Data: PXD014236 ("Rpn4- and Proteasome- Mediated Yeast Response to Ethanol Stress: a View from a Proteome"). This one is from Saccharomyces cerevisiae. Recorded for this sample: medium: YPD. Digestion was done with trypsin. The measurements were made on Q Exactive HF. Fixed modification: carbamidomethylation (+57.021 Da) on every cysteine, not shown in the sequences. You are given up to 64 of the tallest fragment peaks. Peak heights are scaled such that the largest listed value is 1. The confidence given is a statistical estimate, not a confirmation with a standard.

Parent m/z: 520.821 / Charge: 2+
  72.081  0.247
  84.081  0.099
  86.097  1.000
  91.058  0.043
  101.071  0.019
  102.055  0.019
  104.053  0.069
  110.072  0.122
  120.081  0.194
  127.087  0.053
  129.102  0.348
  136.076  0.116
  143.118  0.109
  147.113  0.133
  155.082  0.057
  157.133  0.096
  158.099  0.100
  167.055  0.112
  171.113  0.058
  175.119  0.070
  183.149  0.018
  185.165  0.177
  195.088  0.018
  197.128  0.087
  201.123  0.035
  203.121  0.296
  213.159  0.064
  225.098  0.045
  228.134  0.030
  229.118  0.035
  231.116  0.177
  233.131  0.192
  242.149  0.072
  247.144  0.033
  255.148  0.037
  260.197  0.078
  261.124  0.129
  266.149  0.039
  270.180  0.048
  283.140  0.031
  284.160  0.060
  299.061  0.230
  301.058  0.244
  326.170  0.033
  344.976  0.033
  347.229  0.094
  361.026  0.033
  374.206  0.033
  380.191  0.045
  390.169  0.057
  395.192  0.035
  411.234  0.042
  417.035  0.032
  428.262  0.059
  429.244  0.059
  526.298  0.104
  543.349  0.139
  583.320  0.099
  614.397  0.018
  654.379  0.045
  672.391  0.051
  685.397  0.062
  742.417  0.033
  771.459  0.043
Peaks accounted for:
72.081	immonium V
84.081	immonium K-NH3
86.097	immonium L/I
102.055	immonium E
129.102	a2
147.113	y1
260.197	y2
266.149	int(PVS-H2O)
270.180	b3
284.160	int(PVS)
326.170	int(VEP)
347.229	y3
543.349	y5
654.379	y6-H2O
672.391	y6
771.459	y7
First choice: GVIVEPVSIK, 90%
Modifications: none; Molecular formula: C48H85N11O14; Share of listed intensity explained: 39%; Protein match: Transmembrane 9 superfamily member 1 (EMP70, P32802); Protein positions: 240-249; Neutral mass: 1039.627 Da; Termini: one end was not made by the enzyme